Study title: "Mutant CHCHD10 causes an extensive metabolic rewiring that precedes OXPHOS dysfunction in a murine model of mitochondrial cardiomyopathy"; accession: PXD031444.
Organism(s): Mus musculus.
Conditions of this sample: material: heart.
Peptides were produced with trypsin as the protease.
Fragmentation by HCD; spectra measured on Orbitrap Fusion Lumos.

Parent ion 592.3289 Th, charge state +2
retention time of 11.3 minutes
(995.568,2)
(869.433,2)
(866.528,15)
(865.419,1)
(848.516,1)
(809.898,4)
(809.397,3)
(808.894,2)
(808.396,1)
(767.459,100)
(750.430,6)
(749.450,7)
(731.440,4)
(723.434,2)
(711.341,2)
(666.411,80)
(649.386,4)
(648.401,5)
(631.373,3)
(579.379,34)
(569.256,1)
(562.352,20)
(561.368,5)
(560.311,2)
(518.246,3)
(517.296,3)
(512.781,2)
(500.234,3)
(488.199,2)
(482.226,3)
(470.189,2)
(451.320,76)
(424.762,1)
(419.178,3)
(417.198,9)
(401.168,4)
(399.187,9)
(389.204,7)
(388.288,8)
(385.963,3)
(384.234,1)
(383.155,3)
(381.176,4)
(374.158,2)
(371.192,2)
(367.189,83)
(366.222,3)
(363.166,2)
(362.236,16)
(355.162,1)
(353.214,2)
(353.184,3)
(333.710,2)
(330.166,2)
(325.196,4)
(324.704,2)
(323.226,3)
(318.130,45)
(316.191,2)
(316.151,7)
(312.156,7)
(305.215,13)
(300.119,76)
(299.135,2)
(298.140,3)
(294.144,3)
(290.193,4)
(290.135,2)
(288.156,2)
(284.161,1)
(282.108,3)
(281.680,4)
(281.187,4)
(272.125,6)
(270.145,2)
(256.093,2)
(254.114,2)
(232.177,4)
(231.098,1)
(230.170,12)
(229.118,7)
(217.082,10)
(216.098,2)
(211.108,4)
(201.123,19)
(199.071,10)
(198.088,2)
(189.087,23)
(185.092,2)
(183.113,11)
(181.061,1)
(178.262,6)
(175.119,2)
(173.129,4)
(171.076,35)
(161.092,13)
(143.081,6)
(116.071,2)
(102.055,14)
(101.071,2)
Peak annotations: y4 at 767.46, y3 at 666.41, b3-H2O at 300.12, y1 at 451.32, b3 at 318.13, b2-H2O at 171.08, y2 at 579.38, b2 at 189.09, y2-NH3 at 562.35, internal VT at 201.12, y5 at 866.53, immonium E at 102.06, tag ion at 305.22, a2 at 161.09, internal VT-H2O at 183.11, internal SE at 217.08, internal SE-H2O at 199.07, b4-H2O at 399.19, b4 at 417.20, a4 at 389.20, y4-H2O at 749.45, internal SEV at 316.15, internal EV at 229.12, internal EVT-H2O at 312.16, y4-NH3 at 750.43, y2-H2O at 561.37, y3-H2O at 648.40, internal EV-H2O at 211.11, y3-NH3 at 649.39, internal VT-CO at 173.13, b5-H2O at 500.23, internal SEV-H2O at 298.14, b5 at 518.25, immonium Q at 101.07, internal EVT at 330.17, internal SQ at 216.10, y6 at 995.57, internal VTS-H2O at 270.15, internal VTS at 288.16, internal SQ-H2O at 198.09, a3 at 290.14, y5-H2O²⁺ at 424.76, y4²⁺ at 384.23, y5-H2O at 848.52
Top hit: TSEVTSQK[TMTpro], confident
Precursor mass error: +1.3 ppm | Intensity explained: 73% | Bonds covered: 6 of 7 | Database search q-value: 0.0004 | Neutral mass: 1182.643 Da